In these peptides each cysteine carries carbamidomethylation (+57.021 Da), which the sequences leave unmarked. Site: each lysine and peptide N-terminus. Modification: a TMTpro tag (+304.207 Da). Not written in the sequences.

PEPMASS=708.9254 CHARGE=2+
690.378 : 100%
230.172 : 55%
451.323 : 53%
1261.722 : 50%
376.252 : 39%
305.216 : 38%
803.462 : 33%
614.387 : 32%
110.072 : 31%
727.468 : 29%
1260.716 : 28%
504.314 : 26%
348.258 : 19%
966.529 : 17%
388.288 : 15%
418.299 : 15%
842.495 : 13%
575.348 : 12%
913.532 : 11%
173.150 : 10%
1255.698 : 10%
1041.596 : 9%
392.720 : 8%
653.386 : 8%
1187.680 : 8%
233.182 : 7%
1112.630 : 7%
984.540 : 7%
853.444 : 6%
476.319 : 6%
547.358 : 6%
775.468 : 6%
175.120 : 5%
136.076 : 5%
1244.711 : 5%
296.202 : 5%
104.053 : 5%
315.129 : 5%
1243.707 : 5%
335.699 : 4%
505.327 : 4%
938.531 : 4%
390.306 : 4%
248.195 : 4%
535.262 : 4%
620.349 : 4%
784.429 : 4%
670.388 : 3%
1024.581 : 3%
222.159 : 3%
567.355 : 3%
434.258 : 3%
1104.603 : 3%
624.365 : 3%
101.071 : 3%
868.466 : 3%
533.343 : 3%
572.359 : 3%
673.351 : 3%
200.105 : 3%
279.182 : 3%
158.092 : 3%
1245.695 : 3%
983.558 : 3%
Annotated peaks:
690.378  b4
451.323  y1
376.252  b1
305.216  whole tag
803.462  b5
614.387  y2
727.468  y3
504.314  b2
348.258  a1
966.529  b6
842.495  y4
575.348  b3
913.532  y5
1041.596  y6
476.319  a2
547.358  a3
775.468  a5
136.076  imm Y
938.531  a6
1024.581  y6-17
101.071  imm Q
673.351  b4-17
200.105  int QA
Best hit: AQADIYK
Posterior probability: 99%
Mods: only the fixed ones
Formula: C52[13C]14H107N11[15N]4O18
Precursor error: +6.5 ppm
Matched intensity: 57%
Bonds covered: 6 of 6
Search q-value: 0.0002
Measured neutral mass: 1415.836 Da
Stretches of unproven order: none

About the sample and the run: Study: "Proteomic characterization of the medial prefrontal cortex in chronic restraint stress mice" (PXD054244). The sample comes from Mus musculus. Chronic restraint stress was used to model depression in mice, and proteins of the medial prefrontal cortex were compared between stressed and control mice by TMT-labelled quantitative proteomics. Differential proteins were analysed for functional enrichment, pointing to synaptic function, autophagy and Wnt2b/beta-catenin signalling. Sample conditions: material: medial prefrontal cortex. Enzyme: trypsin. Mass spectrometer used: Orbitrap Fusion Lumos.